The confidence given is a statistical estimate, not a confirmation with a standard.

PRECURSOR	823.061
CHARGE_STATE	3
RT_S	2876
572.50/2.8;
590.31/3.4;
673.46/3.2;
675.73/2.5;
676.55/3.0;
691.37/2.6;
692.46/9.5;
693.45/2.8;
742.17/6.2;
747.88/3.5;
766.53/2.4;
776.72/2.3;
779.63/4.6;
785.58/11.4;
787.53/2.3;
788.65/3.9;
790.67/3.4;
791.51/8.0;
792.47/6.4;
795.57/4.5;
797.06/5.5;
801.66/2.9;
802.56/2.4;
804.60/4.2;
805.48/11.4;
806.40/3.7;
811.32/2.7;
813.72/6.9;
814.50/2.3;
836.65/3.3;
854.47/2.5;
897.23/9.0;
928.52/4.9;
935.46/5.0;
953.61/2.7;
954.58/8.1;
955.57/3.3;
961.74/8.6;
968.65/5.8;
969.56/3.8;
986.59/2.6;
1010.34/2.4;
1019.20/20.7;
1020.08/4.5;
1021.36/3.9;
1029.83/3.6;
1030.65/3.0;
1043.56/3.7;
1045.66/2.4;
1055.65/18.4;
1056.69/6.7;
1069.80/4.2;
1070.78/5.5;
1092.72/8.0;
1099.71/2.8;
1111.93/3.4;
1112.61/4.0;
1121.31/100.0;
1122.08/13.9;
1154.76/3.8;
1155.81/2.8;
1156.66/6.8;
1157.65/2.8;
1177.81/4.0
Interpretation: IIGFDEYM[Oxidation]NLVLDDAEEIHSK
Confidence: 99%
Alternative assignments: none in contention
Mods: oxidation on M8 | Molecular formula: C109H167N25O38S | Matched intensity: 40% | Bonds covered: 8 of 20 | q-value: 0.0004 | Source protein: Small nuclear ribonucleoprotein E (SNRPE, P62304) | Protein positions: 47-67 | Protein's organism: Homo sapiens | Order not shown by the fragments: G3-F4, Y7-V11, D14-K21
What each peak is: 785.58 (y20+++); 897.23 (y15++); 928.52 (y8); 961.74 (y16++); 1019.20 (y17++); 1043.56 (y9); 1121.31 (y19++); 1156.66 (y10); 1157.65 (y10 13C)

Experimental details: The biological material was derived from Homo sapiens. The study maps proteins bound to the long non-coding RNA TUG1 in HEK293T cells by CRISPR-guided proximity biotinylation (CARPID) followed by quantitative mass spectrometry, under normal conditions and after camptothecin treatment. MALAT1-targeted CARPID serves as a specificity comparison. The sample: strain: HEK293T; material: cells; treatment: bait: MALAT1-targeting guide RNA; method: CARPID proximity labelling, LC-MS/MS. Digestion: trypsin. Fragment tolerance: 0.5 m/z.